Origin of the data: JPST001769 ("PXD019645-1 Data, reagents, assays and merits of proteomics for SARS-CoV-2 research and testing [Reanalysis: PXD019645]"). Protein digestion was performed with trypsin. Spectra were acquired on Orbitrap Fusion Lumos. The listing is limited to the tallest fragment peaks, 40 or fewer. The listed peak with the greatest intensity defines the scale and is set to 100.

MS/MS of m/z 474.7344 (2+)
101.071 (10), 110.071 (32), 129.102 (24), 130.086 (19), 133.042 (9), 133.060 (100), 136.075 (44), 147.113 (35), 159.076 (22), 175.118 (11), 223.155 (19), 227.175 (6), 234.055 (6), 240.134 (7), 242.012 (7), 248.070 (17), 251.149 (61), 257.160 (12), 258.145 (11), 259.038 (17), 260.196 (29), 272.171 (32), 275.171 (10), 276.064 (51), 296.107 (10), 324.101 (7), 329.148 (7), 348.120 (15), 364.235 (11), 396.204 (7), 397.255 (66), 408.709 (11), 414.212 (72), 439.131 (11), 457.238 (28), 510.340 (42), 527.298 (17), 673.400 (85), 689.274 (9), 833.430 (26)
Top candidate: DC(cam)YIHLK (0.99)
Modified residues: carbamidomethylation on C2
Labelled peaks: 147.113 is y1 | 260.196 is y2 | 397.255 is y3 | 510.340 is y4 | 673.400 is y5 | 833.430 is y6 | 276.064 is b2 | 439.131 is b3 | 689.274 is b5 | 129.102 is y1-H2O | 130.086 is y1-NH3 | 408.709 is y6-NH3 2+ | 248.070 is a2 | 223.155 is IH-CO internal | 251.149 is IH internal | 296.107 is C(cam)Y-CO internal | 324.101 is C(cam)Y internal | 364.235 is IHL internal | 414.212 is YIH internal | 527.298 is YIHL internal | 110.071 is imm. H | 133.042 is imm. C(cam) | 136.075 is imm. Y